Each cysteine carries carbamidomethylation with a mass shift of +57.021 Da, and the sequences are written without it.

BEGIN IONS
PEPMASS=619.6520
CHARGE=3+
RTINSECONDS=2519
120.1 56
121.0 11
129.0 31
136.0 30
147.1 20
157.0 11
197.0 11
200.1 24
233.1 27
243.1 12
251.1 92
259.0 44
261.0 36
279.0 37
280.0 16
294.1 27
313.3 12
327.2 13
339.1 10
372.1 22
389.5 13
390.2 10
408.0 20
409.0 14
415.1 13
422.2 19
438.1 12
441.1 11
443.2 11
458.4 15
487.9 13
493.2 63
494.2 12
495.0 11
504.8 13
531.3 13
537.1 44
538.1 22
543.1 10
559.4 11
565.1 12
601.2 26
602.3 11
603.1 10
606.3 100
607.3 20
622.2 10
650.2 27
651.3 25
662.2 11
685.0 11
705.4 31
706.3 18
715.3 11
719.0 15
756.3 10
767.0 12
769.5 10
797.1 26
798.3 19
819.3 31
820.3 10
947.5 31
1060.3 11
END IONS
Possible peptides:
  DYEEIFIQNVLAQFK, high, 99%
Modified residues: none; Molecular formula: C87H129N19O26; Calculated monoisotopic mass: 1855.9356 Da; Explained intensity: 54%; Cleavages seen: 12 of 14; Precursor neutral mass: 1855.934 Da
Peaks accounted for:
  120.1 imm(F)
  129.0 y1-H2O
  136.0 imm(Y)
  147.1 y1
  251.1 a2
  261.0 b2-H2O
  279.0 b2
  294.1 y2
  408.0 b3
  422.2 y3
  493.2 y4
  494.2 y4 13C
  537.1 b4
  606.3 y5
  607.3 y5 13C
  650.2 b5
  705.4 y6
  706.3 y6 13C
  819.3 y7
  820.3 y7 13C
  947.5 y8

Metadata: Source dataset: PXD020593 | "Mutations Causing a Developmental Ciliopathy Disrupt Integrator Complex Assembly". Species listed for the study: Drosophila melanogaster and Homo sapiens. Conditions of this sample: strain: S2. Protein digestion was performed with trypsin. Acquisition was done on Orbitrap Fusion. Fragment m/z values are accurate only to about 0.5.